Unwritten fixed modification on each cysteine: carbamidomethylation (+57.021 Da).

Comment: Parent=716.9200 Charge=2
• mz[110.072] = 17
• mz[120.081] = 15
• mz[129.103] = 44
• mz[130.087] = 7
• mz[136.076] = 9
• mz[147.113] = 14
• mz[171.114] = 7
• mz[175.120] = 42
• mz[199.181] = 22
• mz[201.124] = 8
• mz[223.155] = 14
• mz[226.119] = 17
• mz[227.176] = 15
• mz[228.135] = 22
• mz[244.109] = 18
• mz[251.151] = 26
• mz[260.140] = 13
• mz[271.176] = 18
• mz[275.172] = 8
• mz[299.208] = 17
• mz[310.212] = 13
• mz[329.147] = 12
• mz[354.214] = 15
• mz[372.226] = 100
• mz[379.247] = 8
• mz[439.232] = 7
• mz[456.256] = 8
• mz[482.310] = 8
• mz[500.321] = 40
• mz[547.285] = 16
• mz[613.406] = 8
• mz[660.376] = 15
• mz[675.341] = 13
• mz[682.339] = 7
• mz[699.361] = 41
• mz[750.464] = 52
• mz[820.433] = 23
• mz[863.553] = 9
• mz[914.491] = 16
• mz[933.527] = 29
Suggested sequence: LGGVDQIHIKPGAK - 0.99
Mods: none
Backbone bonds with an ion: 10 of 13
Protein match: rRNA 2'-O-methyltransferase fibrillarin (FBL, P22087)
Location: 149-162
Organism: Homo sapiens
Order not fixed by the main ion series: V4-Q6, G12-A13
Peak identities: 110.072 (H immonium), 129.103 (y_1-H2O), 130.087 (y_1-NH3), 147.113 (y_1), 171.114 (b_2), 201.124 (y_2-NH3), 223.155 (IH-CO internal), 226.119 (PGA internal), 228.135 (b_3), 251.151 (IH internal), 275.172 (y_3), 329.147 (GGVD internal), 354.214 (y_4-H2O), 372.226 (y_4), 379.247 (HIK internal), 500.321 (y_5), 613.406 (y_6), 660.376 (y_13^2), 750.464 (y_7), 820.433 (b_8), 863.553 (y_8), 933.527 (b_9)

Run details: The sample was prepared from Homo sapiens. Fragmentation mode: HCD.